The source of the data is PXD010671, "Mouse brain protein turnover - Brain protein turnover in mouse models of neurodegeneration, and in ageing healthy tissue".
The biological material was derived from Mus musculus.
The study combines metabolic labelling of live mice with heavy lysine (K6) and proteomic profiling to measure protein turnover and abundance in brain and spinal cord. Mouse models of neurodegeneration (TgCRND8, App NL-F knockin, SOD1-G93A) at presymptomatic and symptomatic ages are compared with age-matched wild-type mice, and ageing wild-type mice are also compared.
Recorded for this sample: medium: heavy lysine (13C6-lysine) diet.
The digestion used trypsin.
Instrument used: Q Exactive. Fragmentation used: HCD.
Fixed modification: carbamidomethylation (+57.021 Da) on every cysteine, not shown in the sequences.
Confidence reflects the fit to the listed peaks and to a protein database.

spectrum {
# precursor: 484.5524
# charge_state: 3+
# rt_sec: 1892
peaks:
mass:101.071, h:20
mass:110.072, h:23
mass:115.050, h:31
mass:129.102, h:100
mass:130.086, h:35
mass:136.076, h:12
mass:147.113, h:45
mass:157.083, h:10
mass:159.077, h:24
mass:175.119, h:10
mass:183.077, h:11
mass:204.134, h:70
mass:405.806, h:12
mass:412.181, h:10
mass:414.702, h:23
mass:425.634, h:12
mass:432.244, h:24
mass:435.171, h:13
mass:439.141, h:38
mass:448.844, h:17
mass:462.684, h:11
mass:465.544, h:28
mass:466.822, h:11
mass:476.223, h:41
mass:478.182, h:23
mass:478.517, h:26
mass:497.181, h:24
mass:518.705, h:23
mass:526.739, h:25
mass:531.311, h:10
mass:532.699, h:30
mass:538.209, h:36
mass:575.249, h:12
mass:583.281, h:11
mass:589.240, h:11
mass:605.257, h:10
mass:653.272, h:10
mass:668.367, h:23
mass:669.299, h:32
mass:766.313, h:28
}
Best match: GGGDLPNSQEALQK with a calcium ion in place of two protons (+37.947 Da); the site is not settled
Posterior probability: 40%
Measured neutral mass: 1450.635 Da
Annotation: 147.113 = y1, 526.739 = y9++, 583.281 = y10++, 669.299 = y12++, 465.544 = y13+++, 115.050 = b2, 129.102 = y1-H2O, 130.086 = y1-NH3, 412.181 = y7-H2O++, 101.071 = immonium Q